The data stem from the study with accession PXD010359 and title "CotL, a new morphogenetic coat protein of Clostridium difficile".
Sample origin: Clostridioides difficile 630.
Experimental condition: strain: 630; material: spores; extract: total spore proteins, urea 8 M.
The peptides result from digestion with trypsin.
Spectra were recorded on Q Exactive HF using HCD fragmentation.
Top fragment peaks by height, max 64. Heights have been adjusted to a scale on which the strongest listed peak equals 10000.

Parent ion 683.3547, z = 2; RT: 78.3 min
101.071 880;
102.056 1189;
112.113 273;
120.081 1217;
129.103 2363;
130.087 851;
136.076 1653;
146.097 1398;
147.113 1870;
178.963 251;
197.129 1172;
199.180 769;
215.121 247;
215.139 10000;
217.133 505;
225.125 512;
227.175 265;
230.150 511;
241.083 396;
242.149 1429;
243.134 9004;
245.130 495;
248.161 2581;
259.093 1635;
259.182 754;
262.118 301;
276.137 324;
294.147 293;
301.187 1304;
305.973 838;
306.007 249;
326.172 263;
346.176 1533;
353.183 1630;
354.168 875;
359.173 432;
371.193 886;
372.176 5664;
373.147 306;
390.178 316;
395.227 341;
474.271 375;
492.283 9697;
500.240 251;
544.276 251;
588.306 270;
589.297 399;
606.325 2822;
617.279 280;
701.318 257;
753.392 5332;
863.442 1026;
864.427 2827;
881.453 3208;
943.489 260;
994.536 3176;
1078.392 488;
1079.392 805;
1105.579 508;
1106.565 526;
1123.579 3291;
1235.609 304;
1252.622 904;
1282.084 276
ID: IEELQFNPFTK (confidence 0.99)
PTMs: none | Molecular formula: C64H96N14O19 | Error: -2.0 ppm | Bond coverage: 10 of 10 | Protein: Flavin reductase like domain-containing protein (CD630_23960, Q181Y2) | Protein's organism: Clostridioides difficile
Annotated peaks: 147.113 y1, 248.161 y2, 395.227 y3, 492.283 y4, 606.325 y5, 753.392 y6, 881.453 y7, 994.536 y8, 1123.579 y9, 1252.622 y10, 243.134 b2, 372.176 b3, 129.103 y1-H2O, 130.087 y1-NH3, 230.150 y2-H2O, 474.271 y4-H2O, 589.297 y5-NH3, 863.442 y7-H2O, 864.427 y7-NH3, 225.125 b2-H2O, 354.168 b3-H2O, 215.139 a2, 217.133 PF-CO internal, 241.083 EE-H2O internal, 242.149 LQ internal, 245.130 PF internal, 259.093 EE internal, 262.118 FN internal, 346.176 PFT internal, 353.183 ELQ-H2O internal, 359.173 FNP internal, 371.193 ELQ internal, 390.178 QFN internal, 101.071 immonium Q, 102.056 immonium E, 120.081 immonium F